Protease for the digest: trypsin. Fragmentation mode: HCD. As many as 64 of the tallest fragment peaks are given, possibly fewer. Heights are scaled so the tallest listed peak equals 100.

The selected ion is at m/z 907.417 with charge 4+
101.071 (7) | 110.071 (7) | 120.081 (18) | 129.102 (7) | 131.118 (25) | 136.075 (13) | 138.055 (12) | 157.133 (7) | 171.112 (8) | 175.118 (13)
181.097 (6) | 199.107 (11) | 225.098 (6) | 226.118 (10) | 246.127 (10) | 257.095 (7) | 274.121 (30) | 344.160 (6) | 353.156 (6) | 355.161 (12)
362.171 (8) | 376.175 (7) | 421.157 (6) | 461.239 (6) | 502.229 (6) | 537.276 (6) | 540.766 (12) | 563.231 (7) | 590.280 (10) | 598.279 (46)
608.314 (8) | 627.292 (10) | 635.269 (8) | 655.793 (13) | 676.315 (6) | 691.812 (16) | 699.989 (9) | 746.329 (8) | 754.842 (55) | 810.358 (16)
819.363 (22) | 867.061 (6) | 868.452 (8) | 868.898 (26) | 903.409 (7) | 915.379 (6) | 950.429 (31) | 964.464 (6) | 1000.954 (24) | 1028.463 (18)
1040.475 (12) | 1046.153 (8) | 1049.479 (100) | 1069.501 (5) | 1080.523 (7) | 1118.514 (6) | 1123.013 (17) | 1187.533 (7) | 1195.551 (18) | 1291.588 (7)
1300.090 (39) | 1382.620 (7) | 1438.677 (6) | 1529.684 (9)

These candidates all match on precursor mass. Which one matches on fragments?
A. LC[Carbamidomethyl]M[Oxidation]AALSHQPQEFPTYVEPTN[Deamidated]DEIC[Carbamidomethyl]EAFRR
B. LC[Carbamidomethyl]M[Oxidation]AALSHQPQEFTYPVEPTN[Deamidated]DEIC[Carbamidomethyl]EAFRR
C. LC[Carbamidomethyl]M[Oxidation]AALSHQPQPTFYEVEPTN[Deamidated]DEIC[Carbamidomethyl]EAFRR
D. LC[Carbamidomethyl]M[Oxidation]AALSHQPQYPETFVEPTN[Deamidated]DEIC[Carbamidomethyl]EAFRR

Choice A, LC[Carbamidomethyl]M[Oxidation]AALSHQPQEFPTYVEPTN[Deamidated]DEIC[Carbamidomethyl]EAFRR. Matched b and y ion counts: 28 for A, 26 for B, 20 for C and 20 for D.

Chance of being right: 99%
Assigned peaks: 101.071: imm(Q); 110.071: imm(H); 120.081: imm(F); 136.075: imm(Y); 171.112: int. PT-CO; 175.118: y1; 181.097: int. PT-H2O; 199.107: int. PT; 225.098: int. SH; 226.118: int. QP; 246.127: a2; 274.121: b2; 344.160: int. PTY-H2O; 353.156: int. SHQ; 355.161: int. PQE; 362.171: int. PTY; 421.157: b3; 461.239: int. PTYV; 502.229: int. PQEF; 540.766: y8++; 563.231: b5; 590.280: int. PTYVE; 598.279: y9++; 627.292: b11++; 655.793: y10++; 676.315: b6; 691.812: b12++; 699.989: y17+++; 746.329: y12-NH3++; 754.842: y12++; 810.358: y13-H2O++; 819.363: y13++; 867.061: y21+++; 868.898: y14++; 950.429: y15++; 964.464: b9-CH4SO; 1000.954: y16++; 1028.463: b9; 1040.475: y17-H2O++; 1049.479: y17++; 1069.501: y27+++; 1080.523: y8; 1118.514: y28+++; 1123.013: y18++; 1187.533: y19++; 1195.551: y9; 1291.588: y21-NH3++; 1300.090: y21++; 1382.620: b12; 1529.684: b13